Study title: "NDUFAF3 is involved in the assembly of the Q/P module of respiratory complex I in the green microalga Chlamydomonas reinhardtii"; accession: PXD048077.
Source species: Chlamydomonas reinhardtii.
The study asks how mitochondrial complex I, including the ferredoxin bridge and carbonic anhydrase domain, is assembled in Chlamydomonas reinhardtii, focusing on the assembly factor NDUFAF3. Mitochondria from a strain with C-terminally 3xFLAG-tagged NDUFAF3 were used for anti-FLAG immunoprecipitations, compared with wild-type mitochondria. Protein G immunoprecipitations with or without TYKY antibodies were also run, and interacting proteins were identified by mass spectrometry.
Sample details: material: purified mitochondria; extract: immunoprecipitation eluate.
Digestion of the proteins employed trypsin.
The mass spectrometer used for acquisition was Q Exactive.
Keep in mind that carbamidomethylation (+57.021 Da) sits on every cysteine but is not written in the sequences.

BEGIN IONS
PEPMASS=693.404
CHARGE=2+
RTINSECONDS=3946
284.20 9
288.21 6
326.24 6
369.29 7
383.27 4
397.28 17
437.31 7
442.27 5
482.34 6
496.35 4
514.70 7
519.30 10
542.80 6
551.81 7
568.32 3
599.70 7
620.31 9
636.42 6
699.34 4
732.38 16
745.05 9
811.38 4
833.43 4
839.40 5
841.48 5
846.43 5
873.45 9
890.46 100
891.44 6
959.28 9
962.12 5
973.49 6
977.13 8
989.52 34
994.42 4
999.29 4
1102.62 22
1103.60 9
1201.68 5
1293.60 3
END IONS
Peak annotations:
989.52: y(8)
1102.62: y(9)
551.81: y(9)++
1201.68: y(10)
284.20: b(3)
397.28: b(4)
442.27: b(8)++
542.80: y(9)-H2O++
Assignment: IAVLQKTELENK
Confidence: 30%
Other possibilities: GLLLVDASPSITLS (confidence 25%)
More than one sequence is compatible with the scan.
Precursor neutral mass: 1384.793 Da